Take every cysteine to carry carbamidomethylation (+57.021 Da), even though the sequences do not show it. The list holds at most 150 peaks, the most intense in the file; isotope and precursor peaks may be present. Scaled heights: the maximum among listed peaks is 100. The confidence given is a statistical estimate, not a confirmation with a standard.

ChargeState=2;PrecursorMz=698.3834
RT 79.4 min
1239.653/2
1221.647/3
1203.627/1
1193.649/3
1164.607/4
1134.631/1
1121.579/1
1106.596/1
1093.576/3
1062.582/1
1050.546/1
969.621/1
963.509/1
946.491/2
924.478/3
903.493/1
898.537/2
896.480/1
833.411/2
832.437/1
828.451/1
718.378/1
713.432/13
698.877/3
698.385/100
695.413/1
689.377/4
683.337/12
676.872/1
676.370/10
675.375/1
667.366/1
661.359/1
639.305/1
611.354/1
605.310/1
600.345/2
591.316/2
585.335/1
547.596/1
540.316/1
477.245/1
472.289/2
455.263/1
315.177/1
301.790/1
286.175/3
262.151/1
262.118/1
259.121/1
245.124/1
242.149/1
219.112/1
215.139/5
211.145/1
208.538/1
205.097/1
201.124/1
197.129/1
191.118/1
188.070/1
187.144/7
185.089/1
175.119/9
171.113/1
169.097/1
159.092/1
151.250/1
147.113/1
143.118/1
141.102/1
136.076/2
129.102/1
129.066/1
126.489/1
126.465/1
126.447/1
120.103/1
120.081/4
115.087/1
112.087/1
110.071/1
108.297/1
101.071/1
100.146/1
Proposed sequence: TLAFLDIQPLSR with a sodium ion in place of a proton (+21.982 Da) (unlocalised) - very likely, 90%
Protein match: Adenosine 5'-monophosphoramidase HNT1 (SMACR_05912, A0A8S9A0D2) | Observed mass: 1394.752 Da
Annotation:
101.07,Q immonium
112.09,R-NH3 immonium
120.08,F immonium
175.12,y1
187.14,a2
191.12,int. AF-CO
197.13,b2-H2O
201.12,int. LS
211.15,int. PL
215.14,b2
219.11,int. AF
242.15,int. IQ
245.12,y2-NH3
262.15,y2
286.18,b3
455.26,y4-NH3
472.29,y4
591.32,y10++
600.35,y5
683.34,b6
689.38,p-H2O++
695.41,y6-H2O
698.39,p++
713.43,y6
833.41,y7-NH3
896.48,a8
924.48,b8
946.49,y8-NH3
1164.61,y10-NH3
1193.65,a11
1203.63,b11-H2O
1221.65,b11

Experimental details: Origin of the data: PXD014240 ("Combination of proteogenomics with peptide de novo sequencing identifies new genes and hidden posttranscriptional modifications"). The specimen is from Sordaria macrospora. The sample: strain: R19027 (wild type); genotype: wild type; genome: PRJNA391581; material: mycelium; time: 7 days; medium: BMM liquid medium; method: trypsin digestion, pH 8. Proteolytic enzyme: trypsin.